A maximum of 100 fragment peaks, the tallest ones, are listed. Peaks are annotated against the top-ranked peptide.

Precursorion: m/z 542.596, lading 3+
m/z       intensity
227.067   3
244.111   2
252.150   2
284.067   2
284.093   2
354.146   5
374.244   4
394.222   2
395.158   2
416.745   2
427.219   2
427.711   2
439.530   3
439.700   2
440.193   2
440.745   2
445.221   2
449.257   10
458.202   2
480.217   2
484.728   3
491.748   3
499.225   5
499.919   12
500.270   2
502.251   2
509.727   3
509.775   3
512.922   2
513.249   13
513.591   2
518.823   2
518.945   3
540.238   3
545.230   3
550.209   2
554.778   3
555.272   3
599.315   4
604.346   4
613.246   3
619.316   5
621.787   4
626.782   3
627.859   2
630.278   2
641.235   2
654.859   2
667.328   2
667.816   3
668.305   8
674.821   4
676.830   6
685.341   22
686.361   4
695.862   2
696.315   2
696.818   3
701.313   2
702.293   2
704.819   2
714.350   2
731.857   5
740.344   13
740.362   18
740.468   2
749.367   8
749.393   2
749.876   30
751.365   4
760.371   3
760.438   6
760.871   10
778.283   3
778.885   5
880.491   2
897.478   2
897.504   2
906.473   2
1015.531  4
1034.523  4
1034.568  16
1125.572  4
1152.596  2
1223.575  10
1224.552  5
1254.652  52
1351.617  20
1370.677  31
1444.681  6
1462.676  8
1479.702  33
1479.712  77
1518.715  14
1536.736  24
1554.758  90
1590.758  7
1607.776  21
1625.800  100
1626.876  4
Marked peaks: 374.244 y3 +LNK | 252.150 y4++ +E | 604.346 y5 +T | 760.438 y6 +R | 897.504 y7 +H | 449.257 y7++ | 1034.568 y8 +H | 599.315 y9++ +Y | 1254.652 y10 +G | 685.341 y11++ +N[Deamidated] | 749.367 y12++ +Q | 499.919 y12+++ | 1554.758 y13 +G | 626.782 b11++ | 1479.702 b13 +LN | 740.344 b13++ | 440.745 y7-NH3++ | 619.316 y10-NH3++ | 676.830 y11-NH3++ | 1479.712 y12-H2O | 740.362 y12-H2O++ | 1536.736 y13-H2O | 354.146 b4-H2O | 674.821 b12-NH3++ | 1462.676 b13-NH3 | 1625.800 prec
Hits:
1. AGQN[Deamidated]GYHHRTELNK (prob. 0.98)
Mods: deamidation on N4
Formula: C68H104N24O23
Monoisotopic mass: 1624.7706 Da
Share of listed intensity explained: 61%
Bonds covered: 12 of 13
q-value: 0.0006

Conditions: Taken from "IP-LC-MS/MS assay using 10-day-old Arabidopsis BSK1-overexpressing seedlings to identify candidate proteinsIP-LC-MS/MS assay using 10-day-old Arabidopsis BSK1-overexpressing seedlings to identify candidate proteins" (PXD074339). Organism(s): Arabidopsis thaliana. Sample details: material: seedlings; time: 10 days; extract: anti-GFP immunoprecipitation. Proteins were cut into peptides with trypsin. Mass spectrometer: timsTOF Pro. Fragmentation method: CID.